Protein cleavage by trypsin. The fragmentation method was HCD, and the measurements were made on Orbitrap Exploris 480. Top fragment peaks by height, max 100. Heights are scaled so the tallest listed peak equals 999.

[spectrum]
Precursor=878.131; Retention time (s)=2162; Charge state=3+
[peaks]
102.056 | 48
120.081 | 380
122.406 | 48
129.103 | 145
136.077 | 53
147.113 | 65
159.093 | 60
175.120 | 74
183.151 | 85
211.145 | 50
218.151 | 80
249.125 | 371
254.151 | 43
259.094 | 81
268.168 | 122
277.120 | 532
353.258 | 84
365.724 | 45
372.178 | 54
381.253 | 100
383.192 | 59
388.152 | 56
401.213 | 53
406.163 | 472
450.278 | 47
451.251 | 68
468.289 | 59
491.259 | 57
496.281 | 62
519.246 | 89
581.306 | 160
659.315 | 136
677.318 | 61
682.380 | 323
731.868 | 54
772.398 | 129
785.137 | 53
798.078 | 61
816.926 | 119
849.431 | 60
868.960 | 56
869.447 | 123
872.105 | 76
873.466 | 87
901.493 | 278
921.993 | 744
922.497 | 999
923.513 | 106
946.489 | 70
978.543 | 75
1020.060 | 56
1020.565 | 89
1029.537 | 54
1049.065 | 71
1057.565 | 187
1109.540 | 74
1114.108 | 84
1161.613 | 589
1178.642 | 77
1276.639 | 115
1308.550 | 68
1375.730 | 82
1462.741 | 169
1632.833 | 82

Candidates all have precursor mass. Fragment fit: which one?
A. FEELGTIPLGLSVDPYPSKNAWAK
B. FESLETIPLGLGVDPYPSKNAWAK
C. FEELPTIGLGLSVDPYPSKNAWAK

Choice A, FEELGTIPLGLSVDPYPSKNAWAK.

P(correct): 99%
Fragment annotation:
- 922.497: y17++ isotope
- 921.993: y17++
- 1161.613: y10
- 277.120: b2
- 406.163: b3
- 120.081: Imm-F
- 249.125: a2
- 901.493: y8
- 1057.565: b10
- 1462.741: y13
- 581.306: y10++
- 129.103: y1-H2O
- 659.315: b6-H2O
- 772.398: b7-H2O
- 869.447: b8-H2O
- 268.168: int PLG
- 816.926: y15++
- 1276.639: y11
- 381.253: int IPLG
- 1020.565: y19-H2O++ isotope
- 519.246: b4
- 873.466: y16++
- 183.151: int IP-CO
- 1114.108: y21++
- 1632.833: y15
- 259.094: int EE
- 218.151: y2
- 1178.642: y22++
- 978.543: y18++
- 1049.065: y20-NH3++
- 451.251: y8++
- 147.113: y1
- 677.318: b6
- 159.093: Imm-W
- 1020.060: y19-H2O++
- 388.152: b3-H2O
- 731.868: y13++
- 372.178: int EEL
- 136.077: Imm-Y
- 401.213: int SKNA
- 211.145: int IP
- 102.056: Imm-E